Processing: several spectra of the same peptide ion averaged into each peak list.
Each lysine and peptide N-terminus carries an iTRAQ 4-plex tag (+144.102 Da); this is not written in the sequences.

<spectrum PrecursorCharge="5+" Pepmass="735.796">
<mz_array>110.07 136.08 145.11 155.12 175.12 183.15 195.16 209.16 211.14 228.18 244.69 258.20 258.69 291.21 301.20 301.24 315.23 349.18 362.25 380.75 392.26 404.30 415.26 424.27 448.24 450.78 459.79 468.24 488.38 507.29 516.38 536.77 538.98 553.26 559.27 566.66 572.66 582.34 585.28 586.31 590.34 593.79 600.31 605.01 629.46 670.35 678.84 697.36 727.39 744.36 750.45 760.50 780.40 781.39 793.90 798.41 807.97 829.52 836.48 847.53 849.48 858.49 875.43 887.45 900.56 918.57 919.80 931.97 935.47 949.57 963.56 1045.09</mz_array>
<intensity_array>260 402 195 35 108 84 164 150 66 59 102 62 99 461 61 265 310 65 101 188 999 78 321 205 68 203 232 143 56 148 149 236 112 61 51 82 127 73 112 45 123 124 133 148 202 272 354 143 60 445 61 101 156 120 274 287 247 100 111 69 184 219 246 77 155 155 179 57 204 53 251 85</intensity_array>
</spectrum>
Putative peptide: KVIMSAPPKDDTPIYVMGINHHQYDTK
ID confidence: almost certain, 99%
Monoisotopic mass: 3673.9448 Da | Backbone bonds with an ion: 23 of 26
Identified fragments: y2+ = 392.26 | y1+ = 291.21 | y11++ = 744.36 | imm(Y) = 136.08 | y10++ = 678.84 | b5-H2O++ = 415.26 | b3++ = 315.23 | y5+ = 798.41 | y12++ = 793.90 | y4+ = 670.35 | imm(H) = 110.07 | b14++ = 963.56 | b11++ = 807.97 | y13++ = 875.43 | y7++ = 536.77 | b6++ = 459.79 | b12++ = 858.49 | b5++ = 424.27 | y6+ = 935.47 | b6-H2O++ = 450.78 | b3+ = 629.46 | cleaved tag = 145.11 | b4++ = 380.75 | b12-H2O++ = 849.48 | y21+++ = 919.80 | y5-H2O+ = 780.40 | b6-H2O+ = 900.56 | b6+ = 918.57 | b1++ = 209.16 | b2+ = 516.38 | b13+++ = 605.01 | y3+ = 507.29 | internal PPKDD = 697.36 | y6++ = 468.24 | internal PKDD = 600.31 | b12+++ = 572.66 | y8++ = 593.79 | y5-NH3+ = 781.39 | y8-NH3++ = 585.28 | b11+++ = 538.98 | b4+ = 760.50 | b5-H2O+ = 829.52 | b2++ = 258.69 | b15++ = 1045.09 | internal PI-CO = 183.15 | y20+++ = 887.45 | internal PPKD = 582.34 | b5+ = 847.53 | internal PI = 211.14 | b10++ = 750.45 | y14++ = 931.97 | a2+ = 488.38

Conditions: Origin (species): Plasmodium falciparum. The fragments were produced by HCD.